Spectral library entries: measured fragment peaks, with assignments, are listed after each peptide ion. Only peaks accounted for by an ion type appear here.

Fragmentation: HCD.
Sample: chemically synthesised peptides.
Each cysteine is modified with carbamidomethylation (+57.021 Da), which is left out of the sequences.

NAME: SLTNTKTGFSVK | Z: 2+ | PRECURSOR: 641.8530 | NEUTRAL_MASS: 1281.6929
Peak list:
120.0808; 536 "immonium F"
129.1022; 2876 "y1-H2O"
130.0862; 1863 "y1-NH3"
147.1127; 2734 "y1"
173.1283; 10000 "a2"
188.1030; 315 "int(TN-CO)"
198.0873; 263 "int(TN-H2O)"
201.1231; 3484 "b2"
212.1389; 323 "int(TK-H2O)"
215.1398; 198 "int(LT)"
216.0976; 1479 "int(TN)"
228.1707; 170 "y2-H2O"
230.1493; 601 "int(TK)"
246.1809; 925 "y2"
274.1178; 162 "int(GFS-H2O)"
284.1600; 542 "b3-H2O"
292.1284; 220 "int(GFS)"
299.1364; 257 "int(TNT-H2O)"
302.1703; 617 "b3"
306.1440; 260 "int(TGF)"
317.1445; 492 "int(TNT)"
333.2125; 988 "y3"
393.1757; 462 "int(TGFS)"
398.2019; 201 "b4-H2O"
425.2409; 208 "y8-H2O^2"
430.2294; 471 "int(LTNT)"
434.2467; 461 "y8^2"
445.2406; 202 "int(TNTK)"
480.2813; 498 "y4"
482.7590; 423 "y9-NH3^2"
491.2714; 560 "y9^2"
499.2489; 197 "b5-H2O"
510.2639; 186 "b10-H2O^2"
517.2631; 390 "b5"
532.7905; 418 "y10-H2O^2"
533.2848; 430 "y10-NH3^2"
537.3024; 1541 "y5"
541.7949; 1100 "y10^2"
620.3386; 856 "y6-H2O"
632.8469; 251 "precursor-H2O^2"
638.3505; 3284 "y6"
748.4412; 188 "y7-H2O"
766.4459; 1661 "y7"
867.4926; 1686 "y8"
963.5245; 197 "y9-H2O"
964.5048; 420 "y9-NH3"
981.5366; 1124 "y9"
1019.5218; 210 "b10-H2O"
1064.5735; 267 "y10-H2O"
1065.5607; 484 "y10-NH3"
1082.5829; 1427 "y10"
Probability correct: 0.99

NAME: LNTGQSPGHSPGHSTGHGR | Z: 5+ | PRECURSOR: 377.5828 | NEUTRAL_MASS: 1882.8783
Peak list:
110.0714; 988 "immonium H"
200.1393; 707 "a2"
211.1075; 1627 "b2-NH3"
228.1342; 2452 "b2"
232.1420; 475 "y2"
273.1189; 515 "int(NTG)"
307.6539; 1616 "y6^2"
329.1850; 470 "b3"
373.9801; 1732 "precursor-H2O^5"
374.1790; 2106 "precursor-NH3^5"
374.3797; 1616 "precursor-NH3^5 13C"
374.5799; 1129 "precursor-NH3^5 13C2"
374.7790; 530 "precursor-NH3^5 13C3"
396.1871; 1648 "y12^3"
426.2257; 1213 "y4"
428.5377; 10000 "y13^3"
444.2135; 583 "y9-H2O^2"
453.2206; 3188 "y9^2"
457.5484; 7793 "y14^3"
496.7365; 3118 "y10^2"
500.2344; 1085 "y15^3"
519.2419; 6416 "y16^3"
527.2701; 1626 "y5"
552.9228; 966 "y17^3"
565.2675; 668 "y11^2"
593.7760; 885 "y12^2"
614.3007; 2073 "y6"
633.2971; 471 "y13-H2O^2"
642.3035; 3181 "y13^2"
685.8198; 1338 "y14^2"
Probability correct: 0.99

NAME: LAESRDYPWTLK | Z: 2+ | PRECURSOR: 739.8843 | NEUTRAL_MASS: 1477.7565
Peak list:
129.1023; 3854 "y1-H2O"
130.0863; 1701 "y1-NH3"
147.1129; 6509 "y1"
157.1333; 649 "a2"
242.1866; 1014 "y2-H2O"
243.1689; 262 "y2-NH3"
260.1967; 6162 "y2"
284.1400; 444 "int(PW)"
314.1707; 432 "b3"
343.2353; 312 "y3-H2O"
361.2446; 4390 "y3"
367.1782; 737 "int(PWT-H2O)"
385.1852; 773 "int(PWT)"
418.1993; 270 "b7^2"
466.7277; 1752 "b8^2"
547.3243; 742 "y4"
557.3064; 580 "b5"
559.7642; 849 "b9^2"
574.7792; 262 "y9-NH3^2"
583.3032; 5824 "y9^2"
601.2858; 3186 "b10-H2O^2"
610.2876; 2545 "b10^2"
626.3700; 291 "y5-H2O"
639.3169; 390 "y10-NH3^2"
644.3790; 3817 "y5"
647.8260; 841 "y10^2"
657.8296; 1087 "b11-H2O^2"
666.8393; 703 "b11^2"
672.3317; 6941 "b6"
674.8342; 384 "y11-NH3^2"
683.3404; 1487 "y11^2"
730.8815; 9340 "precursor-H2O^2"
731.3806; 10000 "precursor-NH3^2"
789.4193; 389 "y6-H2O"
807.4371; 4662 "y6"
835.3923; 6212 "b7"
922.4587; 485 "y7"
932.4531; 683 "b8"
1090.5258; 2873 "a9"
1118.5258; 4596 "b9"
1148.5680; 402 "y9-NH3"
1191.5760; 1044 "a10"
1201.5645; 2570 "b10-H2O"
1219.5734; 6579 "b10"
1304.6649; 1731 "a11"
1314.6647; 258 "b11-H2O"
1315.6437; 416 "b11-NH3"
1332.6627; 4913 "b11"
1365.6971; 297 "y11"
Probability correct: 0.98

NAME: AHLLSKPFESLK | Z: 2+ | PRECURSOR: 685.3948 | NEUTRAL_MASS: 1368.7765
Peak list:
110.0714; 1074 "immonium H"
120.0807; 596 "immonium F"
129.1022; 2949 "y1-H2O"
130.0863; 580 "y1-NH3"
147.1128; 932 "y1"
181.1085; 1912 "a2"
198.1236; 161 "int(SK-H2O)"
199.1803; 218 "int(LL-CO)"
209.1031; 10000 "b2"
216.1340; 748 "int(SK)"
217.1335; 625 "int(PF-CO)"
223.1554; 583 "int(HL-CO)"
227.1755; 155 "int(LL)"
242.1866; 120 "y2-H2O"
245.1282; 738 "int(PF)"
251.1497; 783 "int(HL)"
260.1963; 385 "y2"
304.1764; 541 "b3-H2O"
314.2061; 143 "int(LLS)"
322.1869; 5088 "b3"
329.2173; 172 "y3-H2O"
347.2284; 846 "y3"
364.1499; 119 "int(FES)"
373.2231; 490 "int(KPF)"
374.1701; 1329 "int(PFE)"
407.2763; 149 "a4"
435.2725; 405 "b4"
458.2615; 249 "y4-H2O"
461.2024; 905 "int(PFES)"
476.2661; 510 "y4"
502.2647; 130 "int(KPFE)"
574.2851; 436 "int(PFESL)"
581.3430; 131 "y10^2"
623.3405; 291 "y5"
649.8787; 246 "y11^2"
702.3809; 672 "y6-H2O"
720.3918; 3921 "y6"
830.4704; 160 "y7-H2O"
848.4851; 526 "y7"
935.5189; 1044 "y8"
1030.5898; 155 "y9-H2O"
1048.6035; 1267 "y9"
1161.6857; 969 "y10"
Probability correct: 0.99

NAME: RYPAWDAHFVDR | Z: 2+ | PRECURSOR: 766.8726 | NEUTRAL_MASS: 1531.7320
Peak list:
110.0712; 4756 "immonium H"
112.0870; 2006 "immonium R-NH3"
120.0809; 1031 "immonium F"
136.0756; 913 "immonium Y"
141.1020; 525 "int(PA-CO)"
157.1083; 2614 "y1-H2O"
158.0925; 773 "y1-NH3"
159.0918; 880 "immonium W"
169.0967; 639 "int(PA)"
175.1187; 10000 "y1"
209.1030; 1158 "int(AH)"
233.1283; 1276 "int(YP-CO)"
257.1394; 486 "int(HF-CO)"
261.1239; 740 "int(YP)"
273.1185; 1068 "y2-NH3"
285.1340; 573 "int(HF)"
290.1454; 1011 "y2"
292.1768; 2360 "a2"
303.1447; 1801 "b2-NH3"
320.1707; 1781 "b2"
356.1705; 1659 "int(AHF)"
389.2158; 430 "y3"
455.2411; 336 "int(AHFV)"
460.2661; 389 "a4"
470.2056; 1020 "int(PAWD)"
488.2615; 535 "b4"
490.7228; 510 "b8-NH3^2"
499.2340; 3741 "b8^2"
523.2445; 603 "y8^2"
536.2816; 1297 "y4"
541.2405; 456 "int(PAWDA)"
572.7705; 1081 "b9^2"
607.2924; 897 "y10^2"
646.3459; 557 "a5"
656.3171; 406 "y5-NH3"
673.3428; 1104 "y5"
674.3391; 1151 "b5"
678.2999; 1202 "int(PAWDAH)"
679.8177; 527 "b11^2"
680.3149; 551 "y11-NH3^2"
727.3475; 488 "y6-NH3"
744.3770; 8718 "y6"
757.8647; 603 "precursor-H2O^2"
758.3607; 2866 "precursor-NH3^2"
772.3405; 2256 "b6-NH3"
789.3669; 9388 "b6"
832.4105; 430 "a7"
842.3862; 684 "b7-H2O"
843.3783; 1142 "b7-NH3"
859.4036; 1390 "y7"
860.4031; 5953 "b7"
980.4392; 462 "b8-NH3"
997.4548; 1104 "b8"
1045.4847; 1204 "y8"
1099.4990; 354 "y9-NH3"
1116.5221; 1419 "y9"
1144.5297; 395 "b9"
1195.5533; 335 "y10-H2O"
1196.5442; 488 "y10-NH3"
1213.5751; 4353 "y10"
1243.5939; 328 "b10"
1341.6046; 668 "b11-NH3"
1358.6263; 2411 "b11"
1376.6400; 1711 "y11"
Probability correct: 0.99